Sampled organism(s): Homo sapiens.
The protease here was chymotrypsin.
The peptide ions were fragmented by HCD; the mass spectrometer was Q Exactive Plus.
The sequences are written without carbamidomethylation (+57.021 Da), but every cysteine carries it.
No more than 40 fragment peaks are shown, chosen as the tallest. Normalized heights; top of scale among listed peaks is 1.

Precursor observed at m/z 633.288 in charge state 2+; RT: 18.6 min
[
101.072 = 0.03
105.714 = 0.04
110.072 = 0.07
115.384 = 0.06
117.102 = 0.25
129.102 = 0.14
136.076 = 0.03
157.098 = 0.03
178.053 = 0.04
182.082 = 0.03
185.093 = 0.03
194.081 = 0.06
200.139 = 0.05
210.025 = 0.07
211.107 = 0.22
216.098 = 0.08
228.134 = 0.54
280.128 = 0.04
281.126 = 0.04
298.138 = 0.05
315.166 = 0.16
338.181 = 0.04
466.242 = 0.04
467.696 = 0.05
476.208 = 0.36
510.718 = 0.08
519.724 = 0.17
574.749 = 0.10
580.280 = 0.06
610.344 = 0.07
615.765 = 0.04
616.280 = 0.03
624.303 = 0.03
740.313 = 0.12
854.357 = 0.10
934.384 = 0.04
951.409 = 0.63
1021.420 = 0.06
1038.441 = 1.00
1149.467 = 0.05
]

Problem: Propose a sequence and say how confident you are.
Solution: VQSPNCNQRY [99%]

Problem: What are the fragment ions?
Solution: 101.072 imm(Q) | 136.076 imm(Y) | 157.098 internal-SP-CO | 182.082 y(1) | 185.093 internal-SP | 200.139 a(2) | 211.107 b(2)-NH3 | 216.098 internal-QS | 228.134 b(2) | 298.138 b(3)-NH3 | 315.166 b(3) | 338.181 y(2) | 466.242 y(3) | 467.696 y(7)-NH3++ | 476.208 y(7)++ | 510.718 y(8)-H2O++ | 519.724 y(8)++ | 574.749 y(9)-H2O++ | 580.280 y(4) | 740.313 y(5) | 854.357 y(6) | 934.384 y(7)-NH3 | 951.409 y(7) | 1021.420 y(8)-NH3 | 1038.441 y(8) | 1149.467 y(9)-NH3

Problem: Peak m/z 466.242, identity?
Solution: The peak at m/z 466.242 is assigned to y(3), which represents the last 3 residues (QRY), charge 1+.

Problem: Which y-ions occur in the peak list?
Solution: y1, y2, y3, y4, y5, y6, y7 and y8.